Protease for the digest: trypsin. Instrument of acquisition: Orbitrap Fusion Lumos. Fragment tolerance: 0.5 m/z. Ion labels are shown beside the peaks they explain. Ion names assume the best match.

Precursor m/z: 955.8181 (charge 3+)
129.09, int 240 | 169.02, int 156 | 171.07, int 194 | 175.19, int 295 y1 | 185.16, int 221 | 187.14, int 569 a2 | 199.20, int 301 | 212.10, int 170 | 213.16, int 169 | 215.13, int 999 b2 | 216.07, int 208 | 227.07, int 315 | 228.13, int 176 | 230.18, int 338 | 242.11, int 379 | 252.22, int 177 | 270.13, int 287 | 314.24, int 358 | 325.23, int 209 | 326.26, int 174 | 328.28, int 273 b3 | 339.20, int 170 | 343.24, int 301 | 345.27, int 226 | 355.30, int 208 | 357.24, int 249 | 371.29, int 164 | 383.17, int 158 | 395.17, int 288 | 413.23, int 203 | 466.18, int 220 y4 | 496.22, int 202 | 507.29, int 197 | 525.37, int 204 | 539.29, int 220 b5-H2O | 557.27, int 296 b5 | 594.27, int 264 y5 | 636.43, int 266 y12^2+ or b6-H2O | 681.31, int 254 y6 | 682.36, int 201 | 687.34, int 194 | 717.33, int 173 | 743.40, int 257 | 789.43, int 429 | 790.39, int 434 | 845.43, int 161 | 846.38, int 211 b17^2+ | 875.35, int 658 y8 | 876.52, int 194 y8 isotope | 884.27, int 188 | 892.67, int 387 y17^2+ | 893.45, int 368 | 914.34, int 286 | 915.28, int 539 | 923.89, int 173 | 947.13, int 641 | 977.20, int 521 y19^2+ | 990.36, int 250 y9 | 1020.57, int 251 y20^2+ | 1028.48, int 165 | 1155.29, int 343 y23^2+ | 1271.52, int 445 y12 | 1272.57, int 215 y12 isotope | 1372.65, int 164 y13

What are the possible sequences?
TLLQTPTASPAPESVTPALDGHSQSFGR
Probability: 99%

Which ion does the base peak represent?
The peak at m/z 215.13 is assigned to b2, which represents the first 2 residues (TL), charge 1+.

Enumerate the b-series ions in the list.
b2, b3, b5 and b17.

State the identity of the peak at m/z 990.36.
The peak at m/z 990.36 is y9: the last 9 residues (DGHSQSFGR), charge 1+.

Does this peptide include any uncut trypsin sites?
None present.